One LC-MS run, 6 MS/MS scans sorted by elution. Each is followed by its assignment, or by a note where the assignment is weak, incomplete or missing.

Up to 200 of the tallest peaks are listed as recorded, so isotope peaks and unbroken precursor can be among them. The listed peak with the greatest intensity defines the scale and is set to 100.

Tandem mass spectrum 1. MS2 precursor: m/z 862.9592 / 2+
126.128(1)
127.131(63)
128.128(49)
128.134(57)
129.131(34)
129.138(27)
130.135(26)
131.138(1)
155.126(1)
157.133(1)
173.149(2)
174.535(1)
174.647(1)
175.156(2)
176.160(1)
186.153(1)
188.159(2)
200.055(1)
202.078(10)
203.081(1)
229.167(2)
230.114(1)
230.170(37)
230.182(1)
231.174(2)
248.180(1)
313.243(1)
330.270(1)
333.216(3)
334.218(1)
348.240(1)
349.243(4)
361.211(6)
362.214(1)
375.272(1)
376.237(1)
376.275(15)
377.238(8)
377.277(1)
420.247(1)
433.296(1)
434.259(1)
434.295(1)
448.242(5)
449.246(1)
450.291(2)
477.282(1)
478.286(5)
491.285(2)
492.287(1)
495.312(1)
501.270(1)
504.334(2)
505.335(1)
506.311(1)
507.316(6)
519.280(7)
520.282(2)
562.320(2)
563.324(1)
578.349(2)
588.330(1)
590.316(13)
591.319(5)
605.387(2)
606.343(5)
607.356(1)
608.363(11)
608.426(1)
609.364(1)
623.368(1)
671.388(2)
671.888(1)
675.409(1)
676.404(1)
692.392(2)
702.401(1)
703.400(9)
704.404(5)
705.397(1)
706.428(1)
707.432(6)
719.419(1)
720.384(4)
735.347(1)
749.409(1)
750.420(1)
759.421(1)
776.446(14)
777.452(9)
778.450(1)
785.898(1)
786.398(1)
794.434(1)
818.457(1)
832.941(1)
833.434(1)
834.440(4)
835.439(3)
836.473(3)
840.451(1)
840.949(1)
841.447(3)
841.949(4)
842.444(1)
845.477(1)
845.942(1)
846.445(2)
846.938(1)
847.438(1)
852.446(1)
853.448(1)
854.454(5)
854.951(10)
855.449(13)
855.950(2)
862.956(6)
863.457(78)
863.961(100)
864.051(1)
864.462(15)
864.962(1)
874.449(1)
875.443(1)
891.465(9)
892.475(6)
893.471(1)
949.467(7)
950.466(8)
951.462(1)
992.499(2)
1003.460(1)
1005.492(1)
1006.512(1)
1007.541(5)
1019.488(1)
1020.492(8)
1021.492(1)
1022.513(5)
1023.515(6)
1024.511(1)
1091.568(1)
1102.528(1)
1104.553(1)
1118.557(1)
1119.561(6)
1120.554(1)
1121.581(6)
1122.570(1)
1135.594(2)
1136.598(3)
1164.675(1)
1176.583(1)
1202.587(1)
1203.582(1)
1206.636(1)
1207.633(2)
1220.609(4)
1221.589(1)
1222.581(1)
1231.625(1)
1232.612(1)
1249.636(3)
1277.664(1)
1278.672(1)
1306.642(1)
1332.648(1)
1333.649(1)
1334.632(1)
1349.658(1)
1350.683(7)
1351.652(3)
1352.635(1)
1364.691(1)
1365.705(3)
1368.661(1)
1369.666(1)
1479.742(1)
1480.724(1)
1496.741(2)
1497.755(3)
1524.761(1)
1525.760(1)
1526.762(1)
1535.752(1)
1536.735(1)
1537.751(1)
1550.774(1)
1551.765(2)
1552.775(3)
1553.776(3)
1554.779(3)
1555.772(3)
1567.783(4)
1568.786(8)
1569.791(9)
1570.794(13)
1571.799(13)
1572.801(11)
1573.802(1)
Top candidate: (tmt)-MSAAIMN(deam)GNTQK(tmt), 0.99
Mods: a TMT 6/10/11-plex tag on the N-terminus, deamidation on N7 and a TMT 6/10/11-plex tag on K12; Observed mass: 1723.904 Da; Order taken from the database: none
Interpreted peaks: {"376.275": "y1", "504.334": "y2", "605.387": "y3", "719.419": "y4", "776.446": "y5", "891.465": "y6", "1022.513": "y7", "1135.594": "y8", "1206.636": "y9", "1277.664": "y10", "1364.691": "y11", "361.211": "b1", "448.242": "b2", "519.280": "b3", "590.316": "b4", "703.400": "b5", "834.440": "b6", "949.467": "b7", "1221.589": "b10", "702.401": "y4-NH3", "759.421": "y5-NH3", "874.449": "y6-NH3", "1005.492": "y7-NH3", "501.270": "b3-H2O", "1102.528": "b9-H2O", "333.216": "a1", "420.247": "a2", "491.285": "a3", "562.320": "a4", "675.409": "a5", "862.956": "precursor++", "230.114": "internal SAA", "230.170": "intact tag", "126.128": "reporter", "127.131": "reporter", "128.128": "reporter", "128.134": "reporter", "129.131": "reporter", "129.138": "reporter", "130.135": "reporter", "131.138": "reporter", "231.174": "intact tag isotope", "334.218": "a1 isotope", "362.214": "b1 isotope", "377.277": "y1 isotope", "449.246": "b2 isotope", "492.287": "a3 isotope", "505.335": "y2 isotope", "520.282": "b3 isotope", "563.324": "a4 isotope", "591.319": "b4 isotope", "704.404": "b5 isotope", "777.452": "y5 isotope", "778.450": "y5 2nd isotope", "835.439": "b6 isotope", "892.475": "y6 isotope", "893.471": "y6 2nd isotope", "950.466": "b7 isotope", "951.462": "b7 2nd isotope", "1023.515": "y7 isotope", "1024.511": "y7 2nd isotope", "1136.598": "y8 isotope"}

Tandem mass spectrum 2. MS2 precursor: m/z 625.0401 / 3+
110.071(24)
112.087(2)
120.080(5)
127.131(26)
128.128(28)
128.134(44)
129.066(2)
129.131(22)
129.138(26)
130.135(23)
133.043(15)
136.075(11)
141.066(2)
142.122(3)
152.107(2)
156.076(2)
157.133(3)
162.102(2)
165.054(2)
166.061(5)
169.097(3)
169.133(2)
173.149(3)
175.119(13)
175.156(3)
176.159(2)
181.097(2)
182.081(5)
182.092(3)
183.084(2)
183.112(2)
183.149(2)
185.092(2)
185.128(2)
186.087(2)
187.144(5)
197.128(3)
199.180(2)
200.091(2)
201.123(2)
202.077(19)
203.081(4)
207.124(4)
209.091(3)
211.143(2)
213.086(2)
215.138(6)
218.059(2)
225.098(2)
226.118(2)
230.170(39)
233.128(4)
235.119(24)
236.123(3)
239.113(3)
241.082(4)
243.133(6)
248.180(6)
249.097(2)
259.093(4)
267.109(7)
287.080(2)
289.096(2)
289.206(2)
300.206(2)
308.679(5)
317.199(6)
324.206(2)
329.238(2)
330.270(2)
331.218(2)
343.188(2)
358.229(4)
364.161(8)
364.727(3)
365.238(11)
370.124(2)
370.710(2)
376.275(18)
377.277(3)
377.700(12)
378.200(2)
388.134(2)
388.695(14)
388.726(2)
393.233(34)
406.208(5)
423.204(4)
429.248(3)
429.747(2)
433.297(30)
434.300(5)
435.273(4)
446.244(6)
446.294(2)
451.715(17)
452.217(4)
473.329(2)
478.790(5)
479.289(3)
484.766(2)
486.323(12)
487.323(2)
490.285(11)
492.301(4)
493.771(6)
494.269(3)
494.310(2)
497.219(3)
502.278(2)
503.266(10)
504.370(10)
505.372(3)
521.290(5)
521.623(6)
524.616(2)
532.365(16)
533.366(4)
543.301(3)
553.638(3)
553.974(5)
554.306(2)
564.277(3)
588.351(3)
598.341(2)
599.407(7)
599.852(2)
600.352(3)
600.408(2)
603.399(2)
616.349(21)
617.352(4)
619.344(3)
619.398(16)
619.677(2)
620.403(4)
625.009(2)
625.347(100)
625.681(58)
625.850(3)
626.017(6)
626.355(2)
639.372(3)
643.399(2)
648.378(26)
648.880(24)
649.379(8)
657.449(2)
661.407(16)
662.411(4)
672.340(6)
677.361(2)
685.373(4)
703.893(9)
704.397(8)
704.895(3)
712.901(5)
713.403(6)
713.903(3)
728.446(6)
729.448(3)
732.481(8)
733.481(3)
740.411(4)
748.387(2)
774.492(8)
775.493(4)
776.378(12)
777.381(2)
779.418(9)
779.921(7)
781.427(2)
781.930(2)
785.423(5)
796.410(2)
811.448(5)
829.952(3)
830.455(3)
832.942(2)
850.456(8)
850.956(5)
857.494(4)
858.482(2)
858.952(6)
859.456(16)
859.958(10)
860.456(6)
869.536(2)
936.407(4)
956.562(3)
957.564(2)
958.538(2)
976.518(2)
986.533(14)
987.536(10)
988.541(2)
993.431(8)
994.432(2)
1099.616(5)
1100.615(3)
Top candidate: K(tmt)QIEEEIIEVGK(tmt), 0.99
Mods: a TMT 6/10/11-plex tag on K1 and a TMT 6/10/11-plex tag on K12; Observed mass: 1872.098 Da; Order taken from the database: K1-Q2
Interpreted peaks: {"376.275": "y1", "433.297": "y2", "532.365": "y3", "661.407": "y4", "774.492": "y5", "486.323": "b2", "599.407": "b3", "300.206": "b3++", "728.446": "b4", "364.727": "b4++", "857.494": "b5", "429.248": "b5++", "986.533": "b6", "493.771": "b6++", "1099.616": "b7", "643.399": "y4-H2O", "484.766": "b6-H2O++", "598.341": "b8-NH3++", "740.411": "b11-H2O++", "330.270": "a1", "958.538": "a6", "230.170": "intact tag", "127.131": "reporter", "128.128": "reporter", "128.134": "reporter", "129.131": "reporter", "129.138": "reporter", "130.135": "reporter", "377.277": "y1 isotope", "429.747": "b5++ isotope", "434.300": "y2 isotope", "487.323": "b2 isotope", "494.269": "b6++ isotope", "533.366": "y3 isotope", "600.408": "b3 isotope", "662.411": "y4 isotope", "729.448": "b4 isotope", "775.493": "y5 isotope", "987.536": "b6 isotope", "988.541": "b6 2nd isotope", "1100.615": "b7 isotope"}

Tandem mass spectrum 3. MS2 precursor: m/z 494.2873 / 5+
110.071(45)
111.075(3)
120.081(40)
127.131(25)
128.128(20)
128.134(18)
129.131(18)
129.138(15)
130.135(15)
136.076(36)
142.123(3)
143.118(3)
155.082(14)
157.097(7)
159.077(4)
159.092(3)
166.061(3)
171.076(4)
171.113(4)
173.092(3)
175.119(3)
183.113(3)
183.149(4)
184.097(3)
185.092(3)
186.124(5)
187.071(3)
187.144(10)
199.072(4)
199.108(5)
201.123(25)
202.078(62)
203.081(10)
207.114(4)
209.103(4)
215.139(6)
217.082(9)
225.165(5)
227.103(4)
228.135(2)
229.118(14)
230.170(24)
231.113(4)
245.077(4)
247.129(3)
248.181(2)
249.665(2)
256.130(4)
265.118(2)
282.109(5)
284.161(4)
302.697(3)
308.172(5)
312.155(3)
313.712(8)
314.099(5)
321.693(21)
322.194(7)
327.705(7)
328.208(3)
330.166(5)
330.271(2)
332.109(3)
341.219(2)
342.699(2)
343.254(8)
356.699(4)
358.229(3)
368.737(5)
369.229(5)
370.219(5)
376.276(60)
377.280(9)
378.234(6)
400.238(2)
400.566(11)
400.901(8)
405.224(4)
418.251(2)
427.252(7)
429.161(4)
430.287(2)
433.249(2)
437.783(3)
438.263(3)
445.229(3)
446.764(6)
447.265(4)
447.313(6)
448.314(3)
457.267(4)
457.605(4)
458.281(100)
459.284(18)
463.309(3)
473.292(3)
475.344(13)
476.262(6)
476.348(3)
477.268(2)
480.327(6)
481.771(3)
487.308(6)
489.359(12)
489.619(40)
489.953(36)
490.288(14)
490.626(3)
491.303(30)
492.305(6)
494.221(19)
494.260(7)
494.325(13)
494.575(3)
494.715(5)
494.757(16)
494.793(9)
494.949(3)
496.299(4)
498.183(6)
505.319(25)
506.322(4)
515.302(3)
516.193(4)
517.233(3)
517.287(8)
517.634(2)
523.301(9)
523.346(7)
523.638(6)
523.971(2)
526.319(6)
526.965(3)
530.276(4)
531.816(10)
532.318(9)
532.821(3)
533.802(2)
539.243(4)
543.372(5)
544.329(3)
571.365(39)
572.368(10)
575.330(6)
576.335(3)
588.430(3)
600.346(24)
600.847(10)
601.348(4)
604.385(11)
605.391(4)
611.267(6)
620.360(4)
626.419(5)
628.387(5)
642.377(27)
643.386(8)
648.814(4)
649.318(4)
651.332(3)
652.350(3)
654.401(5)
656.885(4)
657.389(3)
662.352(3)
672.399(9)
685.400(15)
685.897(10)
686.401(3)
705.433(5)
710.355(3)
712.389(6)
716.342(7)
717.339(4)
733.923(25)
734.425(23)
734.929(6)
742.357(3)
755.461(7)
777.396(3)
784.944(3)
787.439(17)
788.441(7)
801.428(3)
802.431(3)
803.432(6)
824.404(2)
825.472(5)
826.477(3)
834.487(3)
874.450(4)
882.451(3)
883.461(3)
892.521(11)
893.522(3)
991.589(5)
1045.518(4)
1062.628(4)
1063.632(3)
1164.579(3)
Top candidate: (tmt)-LDITN(deam)LTPGIHAVHIHEK(tmt), 0.90
Mods: a TMT 6/10/11-plex tag on the N-terminus, deamidation on N5 and a TMT 6/10/11-plex tag on K18; Observed mass: 2466.400 Da; Order taken from the database: T4-N5
Interpreted peaks: {"376.276": "y1", "505.319": "y2", "642.377": "y3", "321.693": "y3++", "755.461": "y4", "378.234": "y4++", "892.521": "y5", "446.764": "y5++", "991.589": "y6", "496.299": "y6++", "1062.628": "y7", "531.816": "y7++", "600.346": "y8++", "400.566": "y8+++", "656.885": "y9++", "438.263": "y9+++", "685.400": "y10++", "457.267": "y10+++", "733.923": "y11++", "489.619": "y11+++", "523.301": "y12+++", "343.254": "b1", "458.281": "b2", "571.365": "b3", "787.439": "b5", "487.308": "y2-H2O", "369.229": "y4-H2O++", "654.401": "b4-H2O", "430.287": "a2", "543.372": "a3", "143.118": "internal GI-CO", "155.082": "internal PG", "171.113": "internal GI", "187.144": "internal IT-CO", "199.072": "internal TN(deam)-H2O", "199.108": "internal TP", "201.123": "internal DI-CO", "209.103": "internal HA", "215.139": "internal IT", "217.082": "internal TN(deam)", "229.118": "internal DI", "256.130": "internal TPG", "308.172": "internal GIH", "312.155": "internal DIT-H2O", "330.166": "internal DIT", "405.224": "internal PGIH", "445.229": "internal HAVH", "476.262": "internal PGIHA", "575.330": "internal PGIHAV", "110.071": "imm(H)", "230.170": "intact tag", "127.131": "reporter", "128.128": "reporter", "128.134": "reporter", "129.131": "reporter", "129.138": "reporter", "130.135": "reporter", "111.075": "imm(H) isotope", "322.194": "y3++ isotope", "377.280": "y1 isotope", "400.901": "y8+++ isotope", "447.265": "y5++ isotope", "457.605": "y10+++ isotope", "459.284": "b2 isotope", "477.268": "internal PGIHA isotope", "489.953": "y11+++ isotope", "490.288": "y11+++ 2nd isotope", "490.626": "y11+++ 3rd isotope", "506.322": "y2 isotope", "523.638": "y12+++ isotope", "523.971": "y12+++ 2nd isotope", "532.318": "y7++ isotope", "532.821": "y7++ 2nd isotope", "572.368": "b3 isotope", "576.335": "internal PGIHAV isotope", "600.847": "y8++ isotope", "601.348": "y8++ 2nd isotope", "643.386": "y3 isotope", "657.389": "y9++ isotope", "685.897": "y10++ isotope", "686.401": "y10++ 2nd isotope", "734.425": "y11++ isotope", "734.929": "y11++ 2nd isotope", "788.441": "b5 isotope", "893.522": "y5 isotope", "1063.632": "y7 isotope"}

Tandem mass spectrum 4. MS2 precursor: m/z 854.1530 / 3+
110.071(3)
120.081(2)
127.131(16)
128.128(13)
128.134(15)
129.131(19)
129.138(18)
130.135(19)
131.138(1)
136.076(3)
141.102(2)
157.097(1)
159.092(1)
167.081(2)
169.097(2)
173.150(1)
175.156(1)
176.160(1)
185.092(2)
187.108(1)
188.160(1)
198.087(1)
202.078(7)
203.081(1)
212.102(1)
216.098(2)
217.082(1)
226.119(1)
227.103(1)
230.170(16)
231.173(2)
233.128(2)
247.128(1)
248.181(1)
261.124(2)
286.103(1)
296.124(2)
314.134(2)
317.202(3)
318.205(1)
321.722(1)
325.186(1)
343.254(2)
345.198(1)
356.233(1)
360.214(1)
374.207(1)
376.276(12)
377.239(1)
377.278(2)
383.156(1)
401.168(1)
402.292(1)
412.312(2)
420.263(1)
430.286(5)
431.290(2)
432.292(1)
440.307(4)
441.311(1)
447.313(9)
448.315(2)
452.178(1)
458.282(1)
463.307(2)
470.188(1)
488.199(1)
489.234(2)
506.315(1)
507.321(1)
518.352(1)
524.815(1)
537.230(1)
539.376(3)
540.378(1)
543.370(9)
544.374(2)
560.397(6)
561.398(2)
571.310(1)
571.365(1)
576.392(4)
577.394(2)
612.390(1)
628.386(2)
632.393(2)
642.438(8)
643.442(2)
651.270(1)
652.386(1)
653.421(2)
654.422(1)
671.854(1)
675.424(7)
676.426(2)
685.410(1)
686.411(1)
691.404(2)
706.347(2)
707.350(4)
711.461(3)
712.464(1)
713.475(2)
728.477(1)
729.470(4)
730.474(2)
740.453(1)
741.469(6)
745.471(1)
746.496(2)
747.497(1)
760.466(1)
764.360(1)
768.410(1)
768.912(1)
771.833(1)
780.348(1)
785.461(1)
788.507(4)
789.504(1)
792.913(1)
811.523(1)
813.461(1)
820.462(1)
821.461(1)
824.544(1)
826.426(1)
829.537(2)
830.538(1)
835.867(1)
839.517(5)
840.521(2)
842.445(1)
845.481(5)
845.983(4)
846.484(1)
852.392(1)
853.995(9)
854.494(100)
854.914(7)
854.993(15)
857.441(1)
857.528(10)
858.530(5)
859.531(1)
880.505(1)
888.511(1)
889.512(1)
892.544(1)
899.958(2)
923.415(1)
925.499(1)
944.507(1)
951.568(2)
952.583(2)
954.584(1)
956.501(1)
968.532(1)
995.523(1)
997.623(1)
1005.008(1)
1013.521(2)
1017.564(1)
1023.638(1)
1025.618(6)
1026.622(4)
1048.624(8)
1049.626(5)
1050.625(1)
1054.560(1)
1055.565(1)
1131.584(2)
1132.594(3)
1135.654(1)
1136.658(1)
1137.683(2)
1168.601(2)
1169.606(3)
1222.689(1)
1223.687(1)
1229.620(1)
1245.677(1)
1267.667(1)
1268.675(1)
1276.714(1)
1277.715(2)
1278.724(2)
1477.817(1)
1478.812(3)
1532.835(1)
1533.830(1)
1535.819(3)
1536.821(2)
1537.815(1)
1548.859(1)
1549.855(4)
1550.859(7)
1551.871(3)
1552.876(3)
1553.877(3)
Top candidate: (tmt)-SILVSQPAPSESSPYLDIAK(tmt), 0.90
Mods: a TMT 6/10/11-plex tag on the N-terminus and a TMT 6/10/11-plex tag on K20; Observed mass: 2559.437 Da; Order taken from the database: P9-E11
Interpreted peaks: {"376.276": "y1", "447.313": "y2", "560.397": "y3", "675.424": "y4", "788.507": "y5", "951.568": "y6", "1048.624": "y7", "524.815": "y7++", "1135.654": "y8", "1222.689": "y9", "1535.819": "y12", "768.410": "y12++", "317.202": "b1", "430.286": "b2", "543.370": "b3", "642.438": "b4", "729.470": "b5", "857.528": "b6", "954.584": "b7", "1025.618": "b8", "711.461": "b5-H2O", "839.517": "b6-H2O", "402.292": "a2", "829.537": "a6", "997.623": "a8", "141.102": "internal PA-CO", "157.097": "internal PS-CO", "167.081": "internal PS-H2O", "169.097": "internal PA", "185.092": "internal PS", "187.108": "internal VS", "198.087": "internal SQ-H2O", "216.098": "internal SQ", "217.082": "internal SE", "226.119": "internal QP", "233.128": "internal PY-CO", "261.124": "internal PY", "296.124": "internal PSE-H2O", "314.134": "internal PSE", "374.207": "internal PYL", "401.168": "internal PSES", "488.199": "internal PSESS", "489.234": "internal PYLD", "136.076": "imm(Y)", "230.170": "intact tag", "127.131": "reporter", "128.128": "reporter", "128.134": "reporter", "129.131": "reporter", "129.138": "reporter", "130.135": "reporter", "131.138": "reporter", "231.173": "intact tag isotope", "318.205": "b1 isotope", "377.278": "y1 isotope", "431.290": "b2 isotope", "432.292": "b2 2nd isotope", "448.315": "y2 isotope", "544.374": "b3 isotope", "561.398": "y3 isotope", "643.442": "b4 isotope", "676.426": "y4 isotope", "712.464": "b5-H2O isotope", "730.474": "b5 isotope", "768.912": "y12++ isotope", "789.504": "y5 isotope", "830.538": "a6 isotope", "840.521": "b6-H2O isotope", "858.530": "b6 isotope", "859.531": "b6 2nd isotope", "1026.622": "b8 isotope", "1049.626": "y7 isotope", "1050.625": "y7 2nd isotope", "1136.658": "y8 isotope", "1223.687": "y9 isotope", "1536.821": "y12 isotope", "1537.815": "y12 2nd isotope"}

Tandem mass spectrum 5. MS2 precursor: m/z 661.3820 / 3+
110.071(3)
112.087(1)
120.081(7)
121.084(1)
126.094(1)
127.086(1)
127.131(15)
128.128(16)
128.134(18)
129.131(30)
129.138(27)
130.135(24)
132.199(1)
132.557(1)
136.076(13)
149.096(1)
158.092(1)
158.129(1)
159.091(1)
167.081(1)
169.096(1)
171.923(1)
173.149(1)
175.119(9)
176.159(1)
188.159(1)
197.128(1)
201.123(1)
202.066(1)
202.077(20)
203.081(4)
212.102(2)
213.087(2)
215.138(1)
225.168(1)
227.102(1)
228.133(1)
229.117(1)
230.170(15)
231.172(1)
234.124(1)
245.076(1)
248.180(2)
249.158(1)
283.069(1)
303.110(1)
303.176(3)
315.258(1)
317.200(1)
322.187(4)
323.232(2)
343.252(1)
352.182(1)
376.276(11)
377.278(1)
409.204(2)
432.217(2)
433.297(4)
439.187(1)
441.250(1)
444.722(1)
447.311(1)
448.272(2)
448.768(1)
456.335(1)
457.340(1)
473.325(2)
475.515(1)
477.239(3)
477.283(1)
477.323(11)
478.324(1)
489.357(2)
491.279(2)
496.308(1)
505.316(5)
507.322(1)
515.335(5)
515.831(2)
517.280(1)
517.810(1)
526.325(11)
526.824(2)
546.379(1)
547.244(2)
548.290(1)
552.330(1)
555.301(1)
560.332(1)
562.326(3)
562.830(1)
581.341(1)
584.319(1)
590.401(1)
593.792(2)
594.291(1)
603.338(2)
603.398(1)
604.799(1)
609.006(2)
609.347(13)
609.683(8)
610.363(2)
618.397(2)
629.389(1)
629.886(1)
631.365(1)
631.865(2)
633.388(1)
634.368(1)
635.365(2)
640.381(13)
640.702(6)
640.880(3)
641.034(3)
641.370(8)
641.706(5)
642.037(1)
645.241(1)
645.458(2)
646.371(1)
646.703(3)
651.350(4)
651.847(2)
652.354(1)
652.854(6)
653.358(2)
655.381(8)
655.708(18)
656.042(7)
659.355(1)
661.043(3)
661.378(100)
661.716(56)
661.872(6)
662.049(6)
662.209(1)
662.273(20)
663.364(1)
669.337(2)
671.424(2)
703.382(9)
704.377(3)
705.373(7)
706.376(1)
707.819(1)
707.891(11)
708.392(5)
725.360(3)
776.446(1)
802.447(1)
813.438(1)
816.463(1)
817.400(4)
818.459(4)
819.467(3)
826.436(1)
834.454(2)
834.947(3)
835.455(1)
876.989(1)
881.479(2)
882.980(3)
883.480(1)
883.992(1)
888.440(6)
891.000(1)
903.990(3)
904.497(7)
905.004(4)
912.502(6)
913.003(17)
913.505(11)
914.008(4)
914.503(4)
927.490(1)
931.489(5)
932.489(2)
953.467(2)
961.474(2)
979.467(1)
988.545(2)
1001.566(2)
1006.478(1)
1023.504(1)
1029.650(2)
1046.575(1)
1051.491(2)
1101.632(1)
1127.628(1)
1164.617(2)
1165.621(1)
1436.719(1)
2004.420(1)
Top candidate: unknown
Observed mass: 1981.124 Da

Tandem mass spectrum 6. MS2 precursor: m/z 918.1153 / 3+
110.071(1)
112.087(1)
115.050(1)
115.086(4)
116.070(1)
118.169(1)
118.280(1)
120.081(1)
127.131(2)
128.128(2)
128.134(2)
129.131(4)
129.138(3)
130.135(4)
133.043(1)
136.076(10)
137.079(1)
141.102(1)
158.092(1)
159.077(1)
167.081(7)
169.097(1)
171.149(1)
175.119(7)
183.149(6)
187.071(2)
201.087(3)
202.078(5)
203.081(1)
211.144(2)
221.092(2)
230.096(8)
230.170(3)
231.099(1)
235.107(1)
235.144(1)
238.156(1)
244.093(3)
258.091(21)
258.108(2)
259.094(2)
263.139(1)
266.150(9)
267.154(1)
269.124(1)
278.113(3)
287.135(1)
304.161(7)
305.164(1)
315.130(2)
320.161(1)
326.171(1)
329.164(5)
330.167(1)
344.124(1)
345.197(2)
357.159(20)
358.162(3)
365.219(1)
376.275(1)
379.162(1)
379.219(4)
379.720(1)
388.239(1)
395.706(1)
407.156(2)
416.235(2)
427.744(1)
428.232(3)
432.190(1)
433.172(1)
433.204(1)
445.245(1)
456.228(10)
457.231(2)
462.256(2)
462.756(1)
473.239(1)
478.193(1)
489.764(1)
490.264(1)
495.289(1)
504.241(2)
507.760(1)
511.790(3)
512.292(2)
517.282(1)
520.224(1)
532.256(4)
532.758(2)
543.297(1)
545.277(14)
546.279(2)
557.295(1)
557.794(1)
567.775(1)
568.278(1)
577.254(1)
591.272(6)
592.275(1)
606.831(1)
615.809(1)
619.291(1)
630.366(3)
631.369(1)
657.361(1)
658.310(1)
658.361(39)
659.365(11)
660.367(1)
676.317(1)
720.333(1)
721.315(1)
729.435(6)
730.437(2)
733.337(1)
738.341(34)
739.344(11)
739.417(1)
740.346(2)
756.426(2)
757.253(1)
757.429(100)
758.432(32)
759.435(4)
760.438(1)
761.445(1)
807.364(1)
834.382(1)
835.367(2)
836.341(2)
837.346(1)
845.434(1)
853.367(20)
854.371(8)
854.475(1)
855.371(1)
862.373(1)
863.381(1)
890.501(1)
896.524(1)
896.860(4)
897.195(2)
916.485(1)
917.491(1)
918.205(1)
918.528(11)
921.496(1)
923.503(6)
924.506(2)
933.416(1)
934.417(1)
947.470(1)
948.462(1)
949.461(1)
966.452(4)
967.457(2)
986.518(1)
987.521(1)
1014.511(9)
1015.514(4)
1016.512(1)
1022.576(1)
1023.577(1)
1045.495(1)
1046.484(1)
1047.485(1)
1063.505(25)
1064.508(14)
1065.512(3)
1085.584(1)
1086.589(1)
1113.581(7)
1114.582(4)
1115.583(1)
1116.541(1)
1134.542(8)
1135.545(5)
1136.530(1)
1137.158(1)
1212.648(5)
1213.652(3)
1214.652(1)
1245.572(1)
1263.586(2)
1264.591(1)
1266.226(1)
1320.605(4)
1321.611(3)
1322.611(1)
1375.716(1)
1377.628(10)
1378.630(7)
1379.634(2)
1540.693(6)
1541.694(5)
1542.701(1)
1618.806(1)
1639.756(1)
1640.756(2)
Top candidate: (tmt)-DAELVPC(cam)VVYGGEAPLN(deam)FSAEER, 0.99
Mods: a TMT 6/10/11-plex tag on the N-terminus, carbamidomethylation on C7 and deamidation on N17; Observed mass: 2751.324 Da; Order taken from the database: none
Interpreted peaks: {"175.119": "y1", "304.161": "y2", "433.204": "y3", "504.241": "y4", "591.272": "y5", "738.341": "y6", "853.367": "y7", "966.452": "y8", "1063.505": "y9", "532.256": "y9++", "1134.542": "y10", "567.775": "y10++", "1263.586": "y11", "1320.605": "y12", "1377.628": "y13", "1540.693": "y14", "1639.756": "y15", "345.197": "b1", "416.235": "b2", "545.277": "b3", "658.361": "b4", "757.429": "b5", "854.475": "b6", "1014.511": "b7", "1113.581": "b8", "1212.648": "b9", "1375.716": "b10", "1618.806": "b13", "158.092": "y1-NH3", "287.135": "y2-NH3", "720.333": "y6-H2O", "721.315": "y6-NH3", "836.341": "y7-NH3", "1045.495": "y9-H2O", "1046.484": "y9-NH3", "1116.541": "y10-H2O", "1245.572": "y11-H2O", "739.417": "b5-H2O", "388.239": "a2", "517.282": "a3", "630.366": "a4", "729.435": "a5", "986.518": "a7", "1085.584": "a8", "115.050": "internal GG", "141.102": "internal AP-CO", "159.077": "internal SA", "169.097": "internal AP", "183.149": "internal PL-CO", "187.071": "internal GE", "201.087": "internal AE", "211.144": "internal PL", "221.092": "internal YG", "230.096": "internal PC(cam)-CO", "231.099": "internal EE-CO", "235.107": "internal FS", "235.144": "internal VY-CO", "244.093": "internal GGE", "258.091": "internal PC(cam)", "258.108": "internal GEA", "259.094": "internal EE", "263.139": "internal VY", "278.113": "internal YGG", "315.130": "internal GGEA", "320.161": "internal VYG", "326.171": "internal PLN(deam)", "357.159": "internal VPC(cam)", "407.156": "internal YGGE", "456.228": "internal VPC(cam)V", "473.239": "internal PLN(deam)F", "619.291": "internal PC(cam)VVY", "676.317": "internal PC(cam)VVYG", "112.087": "imm(R-NH3)", "120.081": "imm(F)", "133.043": "imm(C(cam))", "136.076": "imm(Y)", "230.170": "intact tag", "127.131": "reporter", "128.128": "reporter", "128.134": "reporter", "129.131": "reporter", "129.138": "reporter", "130.135": "reporter", "137.079": "imm(Y) isotope", "305.164": "y2 isotope", "358.162": "internal VPC(cam) isotope", "457.231": "internal VPC(cam)V isotope", "532.758": "y9++ isotope", "546.279": "b3 isotope", "568.278": "y10++ isotope", "592.275": "y5 isotope", "631.369": "a4 isotope", "659.365": "b4 isotope", "660.367": "b4 2nd isotope", "730.437": "a5 isotope", "739.344": "y6 isotope", "740.346": "y6 2nd isotope", "758.432": "b5 isotope", "759.435": "b5 2nd isotope", "760.438": "b5 3rd isotope", "837.346": "y7-NH3 isotope", "854.371": "y7 isotope", "855.371": "y7 2nd isotope", "967.457": "y8 isotope", "987.521": "a7 isotope", "1015.514": "b7 isotope", "1016.512": "b7 2nd isotope", "1047.485": "y9-NH3 isotope", "1064.508": "y9 isotope", "1065.512": "y9 2nd isotope", "1086.589": "a8 isotope", "1114.582": "b8 isotope", "1115.583": "b8 2nd isotope", "1135.545": "y10 isotope", "1213.652": "b9 isotope", "1214.652": "b9 2nd isotope", "1264.591": "y11 isotope", "1321.611": "y12 isotope", "1322.611": "y12 2nd isotope", "1378.630": "y13 isotope", "1379.634": "y13 2nd isotope", "1541.694": "y14 isotope", "1542.701": "y14 2nd isotope", "1640.756": "y15 isotope"}

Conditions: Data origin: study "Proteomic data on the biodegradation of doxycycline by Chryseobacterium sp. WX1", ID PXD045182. Species: Chryseobacterium sp. P567. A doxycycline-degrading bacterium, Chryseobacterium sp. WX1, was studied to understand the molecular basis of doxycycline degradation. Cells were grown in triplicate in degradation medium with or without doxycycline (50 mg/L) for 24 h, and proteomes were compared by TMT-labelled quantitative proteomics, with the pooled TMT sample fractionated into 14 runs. Enzymatic digestion was performed using trypsin. Mass spectrometer: Orbitrap Exploris 480. Fragmentation method: HCD.